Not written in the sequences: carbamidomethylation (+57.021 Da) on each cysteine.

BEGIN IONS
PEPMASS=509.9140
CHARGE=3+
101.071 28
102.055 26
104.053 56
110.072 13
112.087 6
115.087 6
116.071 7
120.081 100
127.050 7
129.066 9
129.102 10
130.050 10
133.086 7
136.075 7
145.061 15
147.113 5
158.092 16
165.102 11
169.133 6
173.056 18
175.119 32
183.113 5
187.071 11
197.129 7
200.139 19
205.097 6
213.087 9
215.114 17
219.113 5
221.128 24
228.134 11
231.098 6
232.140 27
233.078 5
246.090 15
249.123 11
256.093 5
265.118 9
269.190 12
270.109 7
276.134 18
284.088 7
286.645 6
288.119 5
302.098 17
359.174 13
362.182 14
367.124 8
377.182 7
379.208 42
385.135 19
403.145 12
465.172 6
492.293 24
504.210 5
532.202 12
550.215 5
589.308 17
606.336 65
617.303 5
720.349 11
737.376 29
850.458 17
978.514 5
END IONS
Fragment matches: 175.12 y1 +R | 232.14 y2 +G | 379.21 y3 +F | 492.29 y4 +L | 606.34 y5 +N | 737.38 y6 +M | 850.46 y7 +L | 978.51 y8 +Q | 173.06 b2 +DG | 302.10 b3 +E | 403.15 b4 +T | 550.22 b5 +F | 158.09 y1-NH3 | 215.11 y2-NH3 | 362.18 y3-NH3 | 589.31 y5-NH3 | 720.35 y6-NH3 | 284.09 b3-H2O | 385.14 b4-H2O | 532.20 b5-H2O | 145.06 a2 | 187.07 internal GE | 200.14 internal NL-CO | 205.10 internal FG | 213.09 internal ET-H2O | 221.13 internal TF-CO | 228.13 internal NL | 231.10 internal ET | 246.09 internal MN | 249.12 internal TF | 270.11 internal GET-H2O | 276.13 internal FQ | 288.12 internal GET | 359.17 internal LMN | 377.18 internal TFQ | 101.07 Q immonium | 102.06 E immonium | 104.05 M immonium | 112.09 R-NH3 immonium | 120.08 F immonium
Interpretation: DGETFQLMNLFGR
Confidence: high
Could also be: none close
Elemental formula: C67H102N18O21S
Precursor mass error: +0.9 ppm
Share of listed intensity explained: 82%
Bond coverage: 11 of 12
From protein: Alpha-2u globulin (Mup5, Q9JJI2)
Protein positions: 129-141
Organism: Rattus norvegicus
Neutral mass: 1526.720 Da
Order not fixed by the main ion series: D1-G2

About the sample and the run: The sample originates from Rattus norvegicus. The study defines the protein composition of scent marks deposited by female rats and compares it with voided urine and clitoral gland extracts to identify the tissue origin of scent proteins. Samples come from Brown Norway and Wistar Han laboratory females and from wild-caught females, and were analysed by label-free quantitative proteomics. Sample conditions: method: nanoLC-MS/MS, data-dependent acquisition, label-free. The proteins were cleaved with trypsin.